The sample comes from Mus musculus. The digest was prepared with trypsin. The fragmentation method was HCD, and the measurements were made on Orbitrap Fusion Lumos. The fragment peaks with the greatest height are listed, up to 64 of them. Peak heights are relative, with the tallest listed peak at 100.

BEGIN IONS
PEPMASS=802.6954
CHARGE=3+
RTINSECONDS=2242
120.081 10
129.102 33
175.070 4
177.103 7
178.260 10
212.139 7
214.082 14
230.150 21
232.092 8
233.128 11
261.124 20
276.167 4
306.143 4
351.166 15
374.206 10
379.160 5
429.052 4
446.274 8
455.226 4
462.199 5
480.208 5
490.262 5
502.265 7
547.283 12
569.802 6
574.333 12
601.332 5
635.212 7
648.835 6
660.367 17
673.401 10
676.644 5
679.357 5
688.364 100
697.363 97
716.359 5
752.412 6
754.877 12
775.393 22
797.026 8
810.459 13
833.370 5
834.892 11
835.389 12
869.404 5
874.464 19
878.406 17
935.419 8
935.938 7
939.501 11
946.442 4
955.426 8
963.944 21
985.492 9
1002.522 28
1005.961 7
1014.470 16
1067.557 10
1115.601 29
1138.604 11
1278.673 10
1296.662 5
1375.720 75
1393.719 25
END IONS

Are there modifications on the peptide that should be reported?
Yes: carbamidomethylation on C9.

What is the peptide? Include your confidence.
SSGFTGNSC[Carbamidomethyl]DPGTAQEHVQAVTR
Match probability: 99%

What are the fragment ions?
276.167 = y2 +TR, 446.274 = y4 +AV, 574.333 = y5 +Q, 673.401 = y6 +V, 810.459 = y7 +H, 939.501 = y8 +E, 1067.557 = y9 +Q, 1138.604 = y10 +A, 569.802 = y10 2+, 1296.662 = y12 +GT, 648.835 = y12 2+, 1393.719 = y13 +P, 697.363 = y13 2+, 754.877 = y14 2+ +D, 834.892 = y15 2+ +C[Carbamidomethyl], 878.406 = y16 2+ +S, 935.419 = y17 2+ +N, 963.944 = y18 2+ +G, 1014.470 = y19 2+ +T, 175.070 = b2 +SS, 232.092 = b3 +G, 379.160 = b4 +F, 480.208 = b5 +T, 1278.673 = y12-H2O, 1375.720 = y13-H2O, 688.364 = y13-H2O 2+, 869.404 = y16-H2O 2+, 955.426 = y18-NH3 2+, 1005.961 = y19-NH3 2+, 214.082 = b3-H2O, 462.199 = b5-H2O, 351.166 = a4, 797.026 = p-NH3 3+, 306.143 = internal GFT, 455.226 = internal PGTAQ, 120.081 = Imm-F, 835.389 = y15 2+ 13C
Probably mixed in: TKPYIQVDIGGGQTK, charge 2, m/z 802.94; its peaks: 230.150 = b2, 490.262 = b4, 547.283 = y6, 660.367 = y7, 775.393 = y8, 874.464 = y9, 1002.522 = y10, 1115.601 = y11